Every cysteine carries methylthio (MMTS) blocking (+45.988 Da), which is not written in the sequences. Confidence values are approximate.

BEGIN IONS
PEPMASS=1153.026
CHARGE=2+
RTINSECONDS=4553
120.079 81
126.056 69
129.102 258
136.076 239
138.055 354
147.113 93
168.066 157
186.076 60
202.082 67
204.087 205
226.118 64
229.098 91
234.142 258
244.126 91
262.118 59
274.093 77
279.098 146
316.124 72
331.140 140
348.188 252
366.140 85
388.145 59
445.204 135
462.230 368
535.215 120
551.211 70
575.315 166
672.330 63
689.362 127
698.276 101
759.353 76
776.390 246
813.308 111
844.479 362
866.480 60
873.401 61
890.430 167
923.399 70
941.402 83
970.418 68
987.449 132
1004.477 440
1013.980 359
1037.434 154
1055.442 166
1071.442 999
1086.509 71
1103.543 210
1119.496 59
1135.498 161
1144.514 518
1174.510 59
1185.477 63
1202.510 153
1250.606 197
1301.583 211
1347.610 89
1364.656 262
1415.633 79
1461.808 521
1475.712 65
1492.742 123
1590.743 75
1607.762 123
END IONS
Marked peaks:
1144.514: precursor-NH3++
1004.477: y9
462.230: y4
1013.980: y18++
1364.656: y12
234.142: y2
129.102: y1-H2O
348.188: y3
776.390: y7
136.076: imm Y
1301.583: b11
1103.543: y10
1250.606: y11
890.430: y8
575.315: y5
1055.442: b9
1037.434: b9-H2O
1202.510: b10
279.098: b2
445.204: y4-NH3
987.449: y9-NH3
689.362: y6
1607.762: y14
1492.742: y13
813.308: b7
698.276: b6
147.113: y1
941.402: b8
120.079: imm F
1415.633: b12
759.353: y7-NH3
1590.743: y14-NH3
316.124: int. NNS
1086.509: y10-NH3
551.211: b5
923.399: b8-H2O
202.082: int. NS
1475.712: y13-NH3
1185.477: b10-NH3
672.330: y6-NH3
873.401: y8-NH3
388.145: int. DTGN
262.118: int. NF
1174.510: a10
Best hit: YDTGNFDKNFVNNSNLNNSK
Estimated probability: 0.99
PTMs: none; Monoisotopic mass: 2304.0407 Da; Backbone bonds with an ion: 16 of 19; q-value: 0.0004; From protein: Major outer membrane protein (porA, P80672); Protein positions: 42-61; Measured neutral mass: 2304.037 Da

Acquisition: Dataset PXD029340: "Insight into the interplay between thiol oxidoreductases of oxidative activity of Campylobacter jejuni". The material is from Campylobacter jejuni subsp. jejuni 81116. Proteins were cut into peptides with trypsin. Spectrometer: Q Exactive.